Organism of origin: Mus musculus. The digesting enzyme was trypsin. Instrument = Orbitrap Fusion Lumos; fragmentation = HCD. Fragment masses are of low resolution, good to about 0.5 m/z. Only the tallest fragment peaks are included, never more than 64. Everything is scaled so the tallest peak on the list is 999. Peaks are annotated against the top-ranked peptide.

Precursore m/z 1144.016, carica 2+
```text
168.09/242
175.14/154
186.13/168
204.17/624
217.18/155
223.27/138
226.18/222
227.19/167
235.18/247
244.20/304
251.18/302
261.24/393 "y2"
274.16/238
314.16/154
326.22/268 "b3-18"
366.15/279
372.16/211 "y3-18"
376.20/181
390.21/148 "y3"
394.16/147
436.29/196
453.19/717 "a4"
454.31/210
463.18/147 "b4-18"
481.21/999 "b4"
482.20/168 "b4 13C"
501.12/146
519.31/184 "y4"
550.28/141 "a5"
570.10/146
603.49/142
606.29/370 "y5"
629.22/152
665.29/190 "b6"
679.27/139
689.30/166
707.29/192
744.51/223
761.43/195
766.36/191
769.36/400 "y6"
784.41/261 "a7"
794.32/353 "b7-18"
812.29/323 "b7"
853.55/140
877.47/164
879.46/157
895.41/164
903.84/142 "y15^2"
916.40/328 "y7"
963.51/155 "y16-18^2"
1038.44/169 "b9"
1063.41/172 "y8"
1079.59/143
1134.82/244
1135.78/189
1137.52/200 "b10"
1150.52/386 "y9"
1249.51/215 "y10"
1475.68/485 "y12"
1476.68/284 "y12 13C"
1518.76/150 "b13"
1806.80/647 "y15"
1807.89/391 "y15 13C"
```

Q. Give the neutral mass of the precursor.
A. 2286.017 Da, from (m/z − 1.00728) × 2.

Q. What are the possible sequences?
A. DDLHPSFPEVSFFYSEENK (confidence 99%)